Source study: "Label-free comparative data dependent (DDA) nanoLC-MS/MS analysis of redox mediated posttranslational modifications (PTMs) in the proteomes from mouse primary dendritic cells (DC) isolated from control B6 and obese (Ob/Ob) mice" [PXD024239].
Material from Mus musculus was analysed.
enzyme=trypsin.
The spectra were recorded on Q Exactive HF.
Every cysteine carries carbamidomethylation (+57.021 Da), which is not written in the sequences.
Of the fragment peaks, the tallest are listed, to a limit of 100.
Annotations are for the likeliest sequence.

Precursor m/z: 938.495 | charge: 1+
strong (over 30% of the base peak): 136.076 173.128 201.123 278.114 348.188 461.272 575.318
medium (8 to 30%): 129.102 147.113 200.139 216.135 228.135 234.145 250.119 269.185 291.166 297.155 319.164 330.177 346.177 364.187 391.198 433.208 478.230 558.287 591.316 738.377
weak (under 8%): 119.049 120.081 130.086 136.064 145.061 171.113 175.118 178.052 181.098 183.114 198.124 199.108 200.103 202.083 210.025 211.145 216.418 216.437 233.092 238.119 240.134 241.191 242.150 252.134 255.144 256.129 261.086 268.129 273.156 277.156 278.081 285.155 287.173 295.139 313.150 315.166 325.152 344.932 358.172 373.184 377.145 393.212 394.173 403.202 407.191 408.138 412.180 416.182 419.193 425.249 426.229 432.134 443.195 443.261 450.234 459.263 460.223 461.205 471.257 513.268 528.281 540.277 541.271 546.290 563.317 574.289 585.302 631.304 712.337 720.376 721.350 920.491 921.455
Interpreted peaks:
- 147.113: y1
- 234.145: y2
- 291.166: y3
- 348.188: y4
- 461.272: y5
- 575.318: y6
- 738.377: y7
- 201.123: b2
- 364.187: b3
- 478.230: b4
- 591.316: b5
- 129.102: y1-H2O
- 216.135: y2-H2O
- 273.156: y3-H2O
- 330.177: y4-H2O
- 443.261: y5-H2O
- 558.287: y6-NH3
- 721.350: y7-NH3
- 460.223: b4-H2O
- 461.205: b4-NH3
- 574.289: b5-NH3
- 631.304: b6-NH3
- 173.128: a2
- 450.234: a4
- 563.317: a5
- 920.491: precursor-H2O
- 145.061: internal GS
- 171.113: internal LG
- 200.139: internal NL-CO
- 202.083: internal GGS
- 228.135: internal NL
- 250.119: internal YN-CO
- 277.156: internal LY
- 278.114: internal YN
- 285.155: internal NLG
- 315.166: internal LGGS
- 391.198: internal LYN
- 136.076: imm. Y
Peptide candidates: {"SLYNLGGSK": "confident, 99%"}
Calculated mass: 937.4869 Da
Source protein: Keratin, type II cytoskeletal 5 (KRT5, P13647)
Organism: Homo sapiens
Neutral mass: 937.488 Da
Stretches of unproven order: S1-L2